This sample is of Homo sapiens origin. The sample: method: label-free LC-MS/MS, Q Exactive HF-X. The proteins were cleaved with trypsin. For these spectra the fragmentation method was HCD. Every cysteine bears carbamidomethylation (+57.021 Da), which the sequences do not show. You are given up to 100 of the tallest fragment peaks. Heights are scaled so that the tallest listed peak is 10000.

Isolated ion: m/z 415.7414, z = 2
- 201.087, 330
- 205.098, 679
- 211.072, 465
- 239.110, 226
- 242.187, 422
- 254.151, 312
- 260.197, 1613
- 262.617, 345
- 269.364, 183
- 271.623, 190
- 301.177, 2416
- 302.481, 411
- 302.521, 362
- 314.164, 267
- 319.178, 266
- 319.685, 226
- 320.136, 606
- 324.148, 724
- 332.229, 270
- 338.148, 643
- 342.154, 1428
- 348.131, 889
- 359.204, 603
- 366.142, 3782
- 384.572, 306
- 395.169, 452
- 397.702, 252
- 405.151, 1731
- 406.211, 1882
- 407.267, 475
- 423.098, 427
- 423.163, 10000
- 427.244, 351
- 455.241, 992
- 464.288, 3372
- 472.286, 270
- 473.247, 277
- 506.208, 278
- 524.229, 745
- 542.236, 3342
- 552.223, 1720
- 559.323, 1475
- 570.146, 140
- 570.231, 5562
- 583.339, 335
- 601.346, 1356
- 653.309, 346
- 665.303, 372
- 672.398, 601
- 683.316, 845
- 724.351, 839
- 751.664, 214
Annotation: y3 +PSR = 359.204, y5 +SL = 559.323, y6 +L = 672.398, b5 = 472.286, b3-H2O = 254.151
Best candidate: ASLSLPSR (uncertain, 45%)